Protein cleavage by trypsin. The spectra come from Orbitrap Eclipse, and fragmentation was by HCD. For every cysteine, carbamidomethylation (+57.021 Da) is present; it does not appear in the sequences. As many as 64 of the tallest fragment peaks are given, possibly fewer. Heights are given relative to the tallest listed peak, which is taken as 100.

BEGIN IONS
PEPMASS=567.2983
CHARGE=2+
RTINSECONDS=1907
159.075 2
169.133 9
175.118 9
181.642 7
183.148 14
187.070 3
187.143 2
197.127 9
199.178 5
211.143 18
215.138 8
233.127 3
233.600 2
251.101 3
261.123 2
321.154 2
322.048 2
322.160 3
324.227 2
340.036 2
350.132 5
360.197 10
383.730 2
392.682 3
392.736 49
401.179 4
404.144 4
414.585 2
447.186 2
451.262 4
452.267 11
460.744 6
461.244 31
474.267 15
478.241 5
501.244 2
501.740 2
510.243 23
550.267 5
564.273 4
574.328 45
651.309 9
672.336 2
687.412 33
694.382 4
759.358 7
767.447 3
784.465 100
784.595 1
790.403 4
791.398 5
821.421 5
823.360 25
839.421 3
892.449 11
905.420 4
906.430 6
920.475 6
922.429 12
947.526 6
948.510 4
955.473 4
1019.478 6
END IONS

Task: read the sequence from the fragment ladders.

Precursor m/z = 567.2983, charge = 2+, neutral mass = 1132.582 Da.

y ions: C-terminus first, starting mass water plus a proton (19.018):
y1 175.118: +156.100 = R
y3 360.197: +185.079 = a gap that could be A + N, or G + Q
y4 461.244: +101.047 = T
y5 574.328: +113.084 = L/I
y6 687.412: +113.084 = L/I
y7 784.465: +97.053 = P
y8 947.526: +163.061 = Y
MH+ - last y ion: 186.06 = a gap that could be W, or A + D, or E + G

b-ion series, N-terminus onward, starting at 1.007 (a proton):
b? 187.070: +186.063 = a gap that could be W, or A + D, or E + G
b? 350.132: +163.062 = Y
b? 447.186: +97.054 = P

These steps get as far as [gap 186.063]YPLLT[gap 185.079]R, leaving the gaps open. L = Leu or Ile.

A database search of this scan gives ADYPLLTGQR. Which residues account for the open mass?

AD accounts for the 186.063 gap (calc. 186.064).
GQ accounts for the 185.079 gap (calc. 185.080).
Its calculated mass is 1132.588 Da, and the precursor gives 1132.582.

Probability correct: 99%
What each peak is: 175.12 y1 | 360.20 y3 | 461.24 y4 | 574.33 y5 | 687.41 y6 | 784.47 y7 | 392.74 y7^2 | 947.53 y8 | 474.27 y8^2 | 187.07 b2 | 350.13 b3 | 447.19 b4 | 383.73 y7-18^2 | 159.08 a2 | 183.15 internal PL-28 | 187.14 internal LT-28 | 197.13 internal LT-18 | 211.14 internal PL | 215.14 internal LT | 233.13 internal YP-28 | 261.12 internal YP | 324.23 internal PLL